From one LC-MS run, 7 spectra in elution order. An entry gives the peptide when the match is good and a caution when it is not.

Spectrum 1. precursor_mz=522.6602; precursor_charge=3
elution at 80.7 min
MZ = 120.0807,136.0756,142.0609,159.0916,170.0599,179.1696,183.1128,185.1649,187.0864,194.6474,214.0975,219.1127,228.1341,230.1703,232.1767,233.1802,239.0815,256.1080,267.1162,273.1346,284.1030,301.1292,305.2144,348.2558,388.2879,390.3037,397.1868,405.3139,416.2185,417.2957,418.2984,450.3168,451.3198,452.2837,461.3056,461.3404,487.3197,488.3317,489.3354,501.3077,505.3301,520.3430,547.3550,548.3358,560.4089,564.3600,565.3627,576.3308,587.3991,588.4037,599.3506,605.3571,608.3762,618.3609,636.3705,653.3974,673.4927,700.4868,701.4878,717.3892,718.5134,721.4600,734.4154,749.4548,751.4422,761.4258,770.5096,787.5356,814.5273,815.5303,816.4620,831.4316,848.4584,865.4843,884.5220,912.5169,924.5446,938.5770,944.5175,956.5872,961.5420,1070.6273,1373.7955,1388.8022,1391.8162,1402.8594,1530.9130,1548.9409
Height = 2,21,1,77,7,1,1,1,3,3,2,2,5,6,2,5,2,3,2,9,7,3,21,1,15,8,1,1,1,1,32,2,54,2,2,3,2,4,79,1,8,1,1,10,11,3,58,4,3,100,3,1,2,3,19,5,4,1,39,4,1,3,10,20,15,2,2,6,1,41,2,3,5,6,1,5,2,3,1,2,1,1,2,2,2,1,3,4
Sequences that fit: {"(tmtpro)-LAVLNWNK(tmtpro)": "99%"}
Modifications: a TMTpro tag on the N-terminus and a TMTpro tag on K8 | Precursor error: +0.1 ppm | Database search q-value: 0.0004 | Neutral mass: 1564.959 Da | Order not shown by the fragments: none
Identified fragments: 159.0916 Imm-W, 228.1341 int. LN, 273.1346 int. NW-CO, 301.1292 int. NW, 305.2144 whole tag, 390.3037 a1, 418.2984 b1, 451.3198 y1, 461.3404 a2, 489.3354 b2, 547.3550 y2-H2O, 548.3358 y2-NH3, 560.4089 a3, 565.3627 y2, 588.4037 b3, 673.4927 a4, 701.4878 b4, 734.4154 y3-NH3, 751.4422 y3, 787.5356 a5, 815.5303 b5, 848.4584 y4-NH3, 865.4843 y4, 961.5420 y5-NH3

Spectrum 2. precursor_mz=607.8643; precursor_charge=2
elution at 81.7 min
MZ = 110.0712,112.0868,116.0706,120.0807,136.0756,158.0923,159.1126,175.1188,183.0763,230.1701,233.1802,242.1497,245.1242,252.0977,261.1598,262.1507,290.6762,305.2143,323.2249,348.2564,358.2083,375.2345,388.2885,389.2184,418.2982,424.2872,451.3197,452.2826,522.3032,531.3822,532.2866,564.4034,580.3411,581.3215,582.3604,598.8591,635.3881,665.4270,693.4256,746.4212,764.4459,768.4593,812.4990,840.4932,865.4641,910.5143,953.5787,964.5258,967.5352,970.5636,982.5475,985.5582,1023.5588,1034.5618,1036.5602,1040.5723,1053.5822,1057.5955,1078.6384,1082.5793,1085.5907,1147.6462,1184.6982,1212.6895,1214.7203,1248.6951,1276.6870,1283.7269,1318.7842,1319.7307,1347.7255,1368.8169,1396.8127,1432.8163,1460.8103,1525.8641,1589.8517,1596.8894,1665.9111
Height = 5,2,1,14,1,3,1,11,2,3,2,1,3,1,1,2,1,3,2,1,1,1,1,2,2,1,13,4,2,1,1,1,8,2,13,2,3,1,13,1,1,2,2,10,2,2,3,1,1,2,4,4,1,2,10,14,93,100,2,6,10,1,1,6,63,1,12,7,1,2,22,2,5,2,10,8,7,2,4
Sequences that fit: {"(tmtpro)-FQLFLSR": "90%"}
Modifications: a TMTpro tag on the N-terminus | Precursor error: -0.3 ppm | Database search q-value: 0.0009 | Neutral mass: 1213.714 Da | Order not shown by the fragments: none
Identified fragments: 112.0868 Imm-R-NH3, 120.0807 Imm-F, 158.0923 y1-NH3, 175.1188 y1, 245.1242 y2-NH3, 262.1507 y2, 305.2143 whole tag, 358.2083 y3-NH3, 375.2345 y3, 424.2872 a1, 452.2826 b1, 522.3032 y4, 580.3411 b2, 598.8591 precursor-H2O^2, 635.3881 y5, 665.4270 a3, 693.4256 b3, 746.4212 y6-NH3, 812.4990 a4, 840.4932 b4, 953.5787 b5, 1214.7203 precursor

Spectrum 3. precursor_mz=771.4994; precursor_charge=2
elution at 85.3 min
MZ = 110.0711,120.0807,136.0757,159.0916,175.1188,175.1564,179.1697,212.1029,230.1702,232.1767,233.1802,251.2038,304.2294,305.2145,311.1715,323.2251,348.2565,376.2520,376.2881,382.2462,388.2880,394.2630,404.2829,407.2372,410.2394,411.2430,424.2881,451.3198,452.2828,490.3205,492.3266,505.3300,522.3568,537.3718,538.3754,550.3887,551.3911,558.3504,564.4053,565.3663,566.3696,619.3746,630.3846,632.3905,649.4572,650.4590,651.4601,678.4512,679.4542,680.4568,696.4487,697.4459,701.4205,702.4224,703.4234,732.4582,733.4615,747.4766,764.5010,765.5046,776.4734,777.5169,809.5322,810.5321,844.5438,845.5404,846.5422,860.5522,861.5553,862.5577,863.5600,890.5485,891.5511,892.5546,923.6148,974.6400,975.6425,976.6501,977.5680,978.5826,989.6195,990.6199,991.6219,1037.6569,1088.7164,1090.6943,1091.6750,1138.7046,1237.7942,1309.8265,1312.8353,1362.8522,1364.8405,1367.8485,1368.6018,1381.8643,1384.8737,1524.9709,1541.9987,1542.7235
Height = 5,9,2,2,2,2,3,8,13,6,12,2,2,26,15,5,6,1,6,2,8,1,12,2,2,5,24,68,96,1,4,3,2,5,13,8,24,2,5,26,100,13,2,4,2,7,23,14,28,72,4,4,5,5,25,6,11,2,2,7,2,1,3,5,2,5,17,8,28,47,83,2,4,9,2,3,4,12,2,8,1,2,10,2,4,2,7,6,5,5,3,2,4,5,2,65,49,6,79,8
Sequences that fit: {"(tmtpro)-VTNLFIVK(tmtpro)": "80%", "(tmtpro)-VTNLIFVK(tmtpro)": "10%"}
Neutral mass: 1540.984 Da
Identified fragments (first sequence): 120.0807 Imm-F, 305.2145 whole tag, 376.2881 a1, 404.2829 b1, 451.3198 y1, 505.3300 b2, 550.3887 y2, 619.3746 b3, 732.4582 b4, 810.5321 y4, 923.6148 y5, 1037.6569 y6, 1091.6750 b7, 1138.7046 y7, 1541.9987 precursor

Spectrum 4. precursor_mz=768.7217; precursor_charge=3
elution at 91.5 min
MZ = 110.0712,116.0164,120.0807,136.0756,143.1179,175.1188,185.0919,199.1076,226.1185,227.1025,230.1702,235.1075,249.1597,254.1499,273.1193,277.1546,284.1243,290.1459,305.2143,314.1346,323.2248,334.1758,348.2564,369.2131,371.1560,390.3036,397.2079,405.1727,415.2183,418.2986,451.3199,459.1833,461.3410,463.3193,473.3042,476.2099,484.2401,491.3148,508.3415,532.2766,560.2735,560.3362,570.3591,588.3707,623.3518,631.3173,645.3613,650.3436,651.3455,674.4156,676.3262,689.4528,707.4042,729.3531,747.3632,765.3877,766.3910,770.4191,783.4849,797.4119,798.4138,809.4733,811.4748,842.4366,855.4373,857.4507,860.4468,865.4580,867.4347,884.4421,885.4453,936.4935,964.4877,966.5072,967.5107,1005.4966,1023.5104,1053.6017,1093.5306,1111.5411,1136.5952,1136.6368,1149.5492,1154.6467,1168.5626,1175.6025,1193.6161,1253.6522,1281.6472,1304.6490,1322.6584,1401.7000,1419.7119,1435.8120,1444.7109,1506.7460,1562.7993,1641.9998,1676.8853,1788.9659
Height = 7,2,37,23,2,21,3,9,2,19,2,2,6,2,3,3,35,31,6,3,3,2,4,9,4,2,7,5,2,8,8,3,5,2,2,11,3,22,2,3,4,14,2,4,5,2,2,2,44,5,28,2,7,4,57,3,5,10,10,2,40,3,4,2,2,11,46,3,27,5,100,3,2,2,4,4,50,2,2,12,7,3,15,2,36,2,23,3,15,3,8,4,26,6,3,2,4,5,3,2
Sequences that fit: {"(tmtpro)-SVC(cam)FSPEGLYLATVADDR": "99%"}
Modifications: a TMTpro tag on the N-terminus and carbamidomethylation on C3 | Precursor error: +0.2 ppm | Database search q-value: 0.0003 | Neutral mass: 2303.143 Da | Order not shown by the fragments: S1-V2, T13-V14
Identified fragments: 120.0807 Imm-F, 136.0756 Imm-Y, 175.1188 y1, 185.0919 int. SP, 199.1076 int. PE-CO, 227.1025 int. PE, 235.1075 int. FS, 249.1597 int. LY-CO, 273.1193 y2-NH3, 277.1546 int. LY, 284.1243 int. PEG, 290.1459 y2, 305.2143 whole tag, 314.1346 int. SPE, 334.1758 int. GLY, 371.1560 int. SPEG, 397.2079 int. PEGL, 405.1727 y3, 459.1833 y4-NH3, 463.3193 a2, 473.3042 b2-H2O, 476.2099 y4, 491.3148 b2, 560.2735 int. PEGLY, 623.3518 a3, 651.3455 b3, 676.3262 y6, 729.3531 y7-H2O, 747.3632 y7, 770.4191 a4, 798.4138 b4, 842.4366 y8-H2O, 857.4507 a5, 860.4468 y8, 867.4347 b5-H2O, 885.4453 b5, 964.4877 b6-H2O, 1005.4966 y9-H2O, 1023.5104 y9, 1093.5306 b7-H2O, 1111.5411 b7, 1136.5952 y10, 1168.5626 b8, 1175.6025 y11-H2O, 1193.6161 y11, 1253.6522 a9, 1281.6472 b9, 1304.6490 y12-H2O, 1322.6584 y12, 1401.7000 y13-H2O, 1419.7119 y13, 1444.7109 b10, 1506.7460 y14

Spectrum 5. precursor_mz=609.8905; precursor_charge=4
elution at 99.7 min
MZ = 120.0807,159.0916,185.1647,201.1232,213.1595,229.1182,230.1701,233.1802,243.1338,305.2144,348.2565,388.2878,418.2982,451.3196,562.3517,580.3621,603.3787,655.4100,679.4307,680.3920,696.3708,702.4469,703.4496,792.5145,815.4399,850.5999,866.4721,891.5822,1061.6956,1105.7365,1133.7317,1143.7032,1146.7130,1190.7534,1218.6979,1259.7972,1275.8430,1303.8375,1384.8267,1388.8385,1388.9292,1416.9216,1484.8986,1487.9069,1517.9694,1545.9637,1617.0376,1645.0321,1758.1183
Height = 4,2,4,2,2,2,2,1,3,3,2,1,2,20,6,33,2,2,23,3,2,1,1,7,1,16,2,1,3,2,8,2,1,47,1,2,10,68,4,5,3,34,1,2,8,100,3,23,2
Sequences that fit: {"(tmtpro)-LK(tmtpro)PWGLLEVLVEK(tmtpro)": "99%"}
Modifications: a TMTpro tag on the N-terminus, a TMTpro tag on K2 and a TMTpro tag on K13 | Precursor error: -0.3 ppm | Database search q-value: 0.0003 | Neutral mass: 2435.533 Da | Order not shown by the fragments: P3-W4
Identified fragments: 159.0916 Imm-W, 185.1647 int. VL-CO, 201.1232 int. EV-CO, 213.1595 int. VL, 229.1182 int. EV, 243.1338 int. LE, 305.2144 whole tag, 418.2982 b1, 451.3196 y1, 562.3517 y2-H2O, 580.3621 y2, 679.4307 y3, 696.3708 int. PWGLLE, 792.5145 y4, 850.5999 b2, 891.5822 y5, 1105.7365 a4, 1133.7317 b4, 1190.7534 b5, 1275.8430 a6, 1303.8375 b6, 1388.9292 a7, 1416.9216 b7, 1517.9694 a8, 1545.9637 b8, 1617.0376 a9, 1645.0321 b9, 1758.1183 b10

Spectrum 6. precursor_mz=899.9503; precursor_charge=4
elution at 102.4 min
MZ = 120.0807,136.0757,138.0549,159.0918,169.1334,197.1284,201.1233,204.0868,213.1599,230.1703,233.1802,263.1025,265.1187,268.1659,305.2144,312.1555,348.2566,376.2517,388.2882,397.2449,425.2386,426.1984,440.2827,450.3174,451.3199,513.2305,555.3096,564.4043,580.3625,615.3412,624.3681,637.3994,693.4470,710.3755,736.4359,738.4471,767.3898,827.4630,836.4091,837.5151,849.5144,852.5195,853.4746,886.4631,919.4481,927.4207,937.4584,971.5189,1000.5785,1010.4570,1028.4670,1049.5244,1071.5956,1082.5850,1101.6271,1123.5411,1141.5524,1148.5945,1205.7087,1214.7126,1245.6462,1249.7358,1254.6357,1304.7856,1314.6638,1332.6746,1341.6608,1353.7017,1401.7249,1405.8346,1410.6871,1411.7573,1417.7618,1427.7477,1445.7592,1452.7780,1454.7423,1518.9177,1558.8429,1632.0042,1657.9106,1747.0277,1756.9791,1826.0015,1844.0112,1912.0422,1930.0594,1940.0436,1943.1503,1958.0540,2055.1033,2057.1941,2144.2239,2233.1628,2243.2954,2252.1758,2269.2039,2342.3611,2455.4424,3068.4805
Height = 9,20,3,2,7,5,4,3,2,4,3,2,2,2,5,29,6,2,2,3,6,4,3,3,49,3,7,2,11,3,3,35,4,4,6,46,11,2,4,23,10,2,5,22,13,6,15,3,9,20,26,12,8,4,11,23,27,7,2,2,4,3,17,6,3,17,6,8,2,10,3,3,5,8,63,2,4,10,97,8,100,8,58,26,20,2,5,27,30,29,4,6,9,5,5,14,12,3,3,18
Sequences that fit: {"(tmtpro)-AFTFDYVFDIDSQQEQIYTQC(cam)IEK(tmtpro)": "90%"}
Modifications: a TMTpro tag on the N-terminus, carbamidomethylation on C21 and a TMTpro tag on K24 | Precursor error: +1.2 ppm | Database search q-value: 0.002 | Neutral mass: 3595.772 Da | Order not shown by the fragments: F2-T3, F4-D5, F8-D9, I10-I17, T19-Q20
Identified fragments: 120.0807 Imm-F, 136.0757 Imm-Y, 305.2144 whole tag, 348.2566 a1, 376.2517 b1, 451.3199 y1, 580.3625 y2, 624.3681 b3, 693.4470 y3, 853.4746 y4, 886.4631 b5, 1049.5244 b6, 1082.5850 y6, 1148.5945 b7, 1245.6462 y7, 1410.6871 b9

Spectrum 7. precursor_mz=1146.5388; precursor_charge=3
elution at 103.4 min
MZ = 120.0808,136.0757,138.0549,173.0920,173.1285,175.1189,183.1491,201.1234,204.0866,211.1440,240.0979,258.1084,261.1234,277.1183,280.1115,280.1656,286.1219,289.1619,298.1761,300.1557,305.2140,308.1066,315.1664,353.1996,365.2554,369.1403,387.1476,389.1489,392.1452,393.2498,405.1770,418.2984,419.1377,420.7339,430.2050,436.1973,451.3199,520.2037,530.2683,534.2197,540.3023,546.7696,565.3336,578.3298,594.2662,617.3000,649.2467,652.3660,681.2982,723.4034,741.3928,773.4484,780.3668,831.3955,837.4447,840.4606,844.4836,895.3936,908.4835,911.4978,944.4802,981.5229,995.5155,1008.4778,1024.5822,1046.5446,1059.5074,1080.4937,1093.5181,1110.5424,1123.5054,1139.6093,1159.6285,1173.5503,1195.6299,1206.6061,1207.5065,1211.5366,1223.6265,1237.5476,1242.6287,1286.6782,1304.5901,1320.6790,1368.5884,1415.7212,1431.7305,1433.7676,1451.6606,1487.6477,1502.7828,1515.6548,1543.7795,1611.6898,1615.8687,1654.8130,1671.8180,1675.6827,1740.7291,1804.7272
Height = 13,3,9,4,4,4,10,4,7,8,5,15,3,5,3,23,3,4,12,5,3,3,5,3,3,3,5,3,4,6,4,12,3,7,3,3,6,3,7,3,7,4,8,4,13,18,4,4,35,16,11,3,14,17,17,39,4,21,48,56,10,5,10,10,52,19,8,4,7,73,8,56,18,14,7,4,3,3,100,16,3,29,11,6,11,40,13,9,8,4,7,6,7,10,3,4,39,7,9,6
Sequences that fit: {"(tmtpro)-LM(ox)SANASDLPLSIEC(cam)FMNDIDVSGTM(ox)NR": "99%"}
Modifications: a TMTpro tag on the N-terminus, oxidation on M2, carbamidomethylation on C15 and oxidation on M26 | Precursor error: +0.1 ppm | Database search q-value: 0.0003 | Neutral mass: 3436.595 Da | Order not shown by the fragments: S12-I13, G24-T25
Identified fragments: 120.0808 Imm-F, 175.1189 y1, 280.1656 int. PLS-H2O, 289.1619 y2, 298.1761 int. PLS, 305.2140 whole tag, 418.2984 b1, 436.1973 y3, 530.2683 y5-CH4SO, 540.3023 int. PLSIE, 565.3336 b2, 594.2662 y5, 617.3000 y6-CH4SO, 652.3660 b3, 681.2982 y6, 723.4034 b4, 773.4484 b5-CH4SO, 780.3668 y7, 831.3955 y8-CH4SO, 837.4447 b5, 844.4836 b6-CH4SO, 895.3936 y8, 908.4835 b6, 944.4802 y9-CH4SO, 995.5155 b7, 1008.4778 y9, 1046.5446 b8-CH4SO, 1059.5074 y10-CH4SO, 1093.5181 b8-NH3, 1110.5424 b8, 1123.5054 y10, 1159.6285 b9-CH4SO, 1173.5503 y11-CH4SO, 1195.6299 a9, 1206.6061 b9-NH3, 1223.6265 b9, 1237.5476 y11, 1304.5901 y12-CH4SO, 1320.6790 b10, 1368.5884 y12, 1433.7676 b11, 1451.6606 y13-CH4SO, 1502.7828 b12-H2O, 1515.6548 y13, 1611.6898 y14-CH4SO, 1615.8687 b13-H2O, 1675.6827 y14, 1740.7291 y15-CH4SO, 1804.7272 y15

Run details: The analysed material came from Rattus norvegicus. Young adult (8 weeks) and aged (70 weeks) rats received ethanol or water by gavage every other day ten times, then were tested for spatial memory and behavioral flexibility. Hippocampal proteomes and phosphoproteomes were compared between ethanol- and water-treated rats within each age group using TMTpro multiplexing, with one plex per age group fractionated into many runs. Conditions of this sample: material: hippocampus; time: aged (70 weeks old at start); tmt mix: ethanol gavage and water gavage rats; fraction: 2. Proteolysis: trypsin. The instrument in this experiment was Q Exactive HF.